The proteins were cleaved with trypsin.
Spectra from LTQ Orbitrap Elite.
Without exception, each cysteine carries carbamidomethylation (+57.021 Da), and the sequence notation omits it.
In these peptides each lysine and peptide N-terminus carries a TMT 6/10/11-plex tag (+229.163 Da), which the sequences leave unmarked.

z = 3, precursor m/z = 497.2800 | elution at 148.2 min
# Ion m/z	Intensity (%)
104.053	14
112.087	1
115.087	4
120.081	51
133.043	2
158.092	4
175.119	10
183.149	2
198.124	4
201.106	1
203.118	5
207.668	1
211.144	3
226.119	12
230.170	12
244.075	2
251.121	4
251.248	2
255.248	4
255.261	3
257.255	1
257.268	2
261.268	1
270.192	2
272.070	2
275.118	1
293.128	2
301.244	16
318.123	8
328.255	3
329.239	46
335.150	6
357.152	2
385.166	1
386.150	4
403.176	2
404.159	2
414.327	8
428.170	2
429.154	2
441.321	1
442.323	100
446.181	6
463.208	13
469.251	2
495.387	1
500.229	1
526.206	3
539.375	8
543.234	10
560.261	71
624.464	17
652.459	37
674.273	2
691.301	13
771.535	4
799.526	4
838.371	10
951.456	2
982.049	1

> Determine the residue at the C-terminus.
R, that is, arginine.

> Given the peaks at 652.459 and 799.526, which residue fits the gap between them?
Gap of 147.067 observed, consistent with residue mass 147.068 for phenylalanine (F).

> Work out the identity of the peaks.
175.119 y1 +R | 335.150 y2 +C | 463.208 y3 +Q | 560.261 y4 +P | 691.301 y5 +M | 838.371 y6 +F | 951.456 y7 +L | 329.239 b1 +V | 442.323 b2 +I | 539.375 b3 +P | 652.459 b4 +L | 799.526 b5 +F | 158.092 y1-NH3 | 318.123 y2-NH3 | 446.181 y3-NH3 | 543.234 y4-NH3 | 674.273 y5-NH3 | 301.244 a1 | 414.327 a2 | 624.464 a4 | 771.535 a5 | 183.149 IP-CO internal | 198.124 PQ-CO internal | 211.144 IP internal | 226.119 PQ internal | 386.150 PQC internal | 104.053 immonium M | 112.087 immonium R-NH3 | 120.081 immonium F | 133.043 immonium C(cam) | 230.170 whole tag

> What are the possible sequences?
1. VIPLFMPQCR - firm, 99%

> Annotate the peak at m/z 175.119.
m/z 175.119 = y1; the last residue (R), charge 1+.